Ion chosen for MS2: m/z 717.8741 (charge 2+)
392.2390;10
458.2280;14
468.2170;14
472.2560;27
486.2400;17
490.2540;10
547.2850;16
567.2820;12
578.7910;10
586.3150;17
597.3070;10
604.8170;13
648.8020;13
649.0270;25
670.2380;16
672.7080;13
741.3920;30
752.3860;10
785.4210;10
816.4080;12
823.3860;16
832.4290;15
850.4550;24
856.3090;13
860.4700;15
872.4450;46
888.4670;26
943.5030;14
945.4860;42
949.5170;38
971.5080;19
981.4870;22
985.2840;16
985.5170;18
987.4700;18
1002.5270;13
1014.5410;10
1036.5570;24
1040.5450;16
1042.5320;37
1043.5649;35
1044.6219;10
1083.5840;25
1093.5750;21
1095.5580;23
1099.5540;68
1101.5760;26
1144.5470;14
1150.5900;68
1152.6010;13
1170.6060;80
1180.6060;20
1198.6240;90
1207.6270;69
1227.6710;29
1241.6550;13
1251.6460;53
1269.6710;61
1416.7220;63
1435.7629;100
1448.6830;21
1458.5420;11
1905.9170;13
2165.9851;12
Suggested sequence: GGLGGGSVRFGPGVAF, probability 0.99
Mods: none; Elemental formula: C65H99N19O18; Theoretical neutral mass: 1433.7415 Da; Explained intensity: 47%; Backbone bonds with an ion: 13 of 15; Protein match: Keratin, type I cytoskeletal 19 (KRT19, P08727); Location: 16-31; Protein's organism: Homo sapiens
Fragment ions: a7 at 458.23; b7-H2O at 468.22; b7 at 486.24; y5 at 490.25; y6 at 547.29; b8-H2O at 567.28; b9 at 741.39; y8 at 850.46; a10 at 860.47; b10 at 888.47; b11 at 945.49; y9 at 949.52; a12 at 1014.54; y10 at 1036.56; b12 at 1042.53; y11 at 1093.58; b13 at 1099.55; y12 at 1150.59; b14-H2O at 1180.61; b14 at 1198.62; y13 at 1207.63; a15 at 1241.66; b15-H2O at 1251.65; b15 at 1269.67

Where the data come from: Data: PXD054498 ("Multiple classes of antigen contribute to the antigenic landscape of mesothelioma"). The sample originates from Homo sapiens. Sample details: material: pleural effusion cells; clinical group: epithelioid malignant pleural mesothelioma; extract: HLA class I peptides (W6/32 immunoprecipitation). Proteolytic digestion was not part of the sample preparation. Which instrument? Bruker Daltonics timsTOF series.